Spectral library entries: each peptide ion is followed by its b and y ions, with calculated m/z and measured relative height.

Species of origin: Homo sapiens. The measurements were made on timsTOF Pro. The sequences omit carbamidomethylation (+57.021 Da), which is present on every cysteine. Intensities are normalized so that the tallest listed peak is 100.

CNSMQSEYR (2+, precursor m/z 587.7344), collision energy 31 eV
554.257; 30 = y(4)
682.315; 29 = y(5)
813.356; 100 = y(6)
900.388; 20 = y(7)
1014.431; 19 = y(8)

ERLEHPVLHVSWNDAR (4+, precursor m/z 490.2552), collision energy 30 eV
246.156; 48 = y(2)
333.172; 45 = b(5)^2+
361.183; 33 = y(3)
399.235; 34 = b(3)
431.233; 58 = b(7)^2+
475.226; 63 = y(4)
487.775; 38 = b(8)^2+
528.278; 71 = b(4)
556.304; 34 = b(9)^2+
661.305; 26 = y(5)
665.337; 100 = b(5)
748.337; 24 = y(6)
847.406; 27 = y(7)
861.458; 26 = b(7)
974.542; 47 = b(8)
984.465; 35 = y(8)
1097.549; 20 = y(9)

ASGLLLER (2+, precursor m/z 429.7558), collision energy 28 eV
216.098; 53 = b(3)
304.162; 46 = y(2)
329.182; 54 = b(4)
417.246; 42 = y(3)
530.330; 100 = y(4)
643.414; 39 = y(5)
684.393; 16 = b(7)
700.435; 44 = y(6)
787.467; 59 = y(7)

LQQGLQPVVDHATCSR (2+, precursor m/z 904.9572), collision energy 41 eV
427.230; 57 = b(4)
523.229; 39 = y(4)
540.314; 78 = b(5)
594.266; 62 = y(5)
668.373; 83 = b(6)
731.325; 59 = y(6)
846.352; 45 = y(7)
945.421; 100 = y(8)
963.562; 30 = b(9)
1044.489; 90 = y(9)
1078.589; 51 = b(10)
1141.542; 71 = y(10)
1269.600; 42 = y(11)
1439.706; 22 = y(13)